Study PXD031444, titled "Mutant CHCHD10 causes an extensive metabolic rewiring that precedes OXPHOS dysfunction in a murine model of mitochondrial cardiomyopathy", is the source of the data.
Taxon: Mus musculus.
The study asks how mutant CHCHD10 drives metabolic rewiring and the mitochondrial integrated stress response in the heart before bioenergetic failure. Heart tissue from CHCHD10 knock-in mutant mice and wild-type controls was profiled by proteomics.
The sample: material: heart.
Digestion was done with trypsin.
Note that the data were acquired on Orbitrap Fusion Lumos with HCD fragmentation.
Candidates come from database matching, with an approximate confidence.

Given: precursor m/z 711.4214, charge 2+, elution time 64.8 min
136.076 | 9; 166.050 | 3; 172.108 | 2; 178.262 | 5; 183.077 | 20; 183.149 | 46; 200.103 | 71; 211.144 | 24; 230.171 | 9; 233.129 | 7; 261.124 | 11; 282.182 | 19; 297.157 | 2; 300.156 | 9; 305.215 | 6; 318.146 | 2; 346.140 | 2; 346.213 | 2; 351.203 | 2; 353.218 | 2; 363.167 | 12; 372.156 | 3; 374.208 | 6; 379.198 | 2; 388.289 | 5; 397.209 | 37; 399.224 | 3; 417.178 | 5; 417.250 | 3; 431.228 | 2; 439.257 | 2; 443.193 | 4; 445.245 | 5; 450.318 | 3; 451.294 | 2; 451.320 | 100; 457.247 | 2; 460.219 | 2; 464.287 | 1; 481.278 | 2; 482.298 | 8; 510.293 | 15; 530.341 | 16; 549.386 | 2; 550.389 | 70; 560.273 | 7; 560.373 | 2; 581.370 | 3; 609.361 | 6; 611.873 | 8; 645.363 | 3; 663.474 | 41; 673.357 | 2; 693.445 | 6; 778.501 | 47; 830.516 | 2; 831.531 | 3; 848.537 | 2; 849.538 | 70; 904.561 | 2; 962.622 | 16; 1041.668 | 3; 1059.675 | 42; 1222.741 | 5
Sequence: AQYPIADLVK(tmtpro)
Conf.: confident
Other possibilities: none close
Chemical formula: C60[13C]7H109N13[15N]2O18 | Calculated monoisotopic mass: 1420.8251 Da | Precursor mass error: +2.2 ppm | Share of listed intensity explained: 88% | Bonds covered: 8 of 9 | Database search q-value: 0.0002 | From protein: NAD(P) transhydrogenase, mitochondrial (Nnt, Q61941) | Protein positions: 940-949 | Measured neutral mass: 1420.828 Da
Assignments:
451.320 → y1+
200.103 → b2+
849.538 → y5+
550.389 → y2+
778.501 → y4+
183.149 → int. PI-CO
1059.675 → y7+
663.474 → y3+
397.209 → int. PIAD
211.144 → int. PI
183.077 → b2-NH3+
282.182 → int. PIA
962.622 → y6+
530.341 → y7++
510.293 → int. PIADL
363.167 → b3+
261.124 → int. YP
136.076 → Y immonium
300.156 → int. IAD
611.873 → y8++
233.129 → int. YP-CO
609.361 → int. PIADLV
374.208 → int. YPI
305.215 → intact tag
1222.741 → y8+
445.245 → int. YPIA
443.193 → b4-NH3+
831.531 → y5-H2O+
1041.668 → y7-H2O+
399.224 → int. ADLV
460.219 → b4+
172.108 → a2+
346.140 → b3-NH3+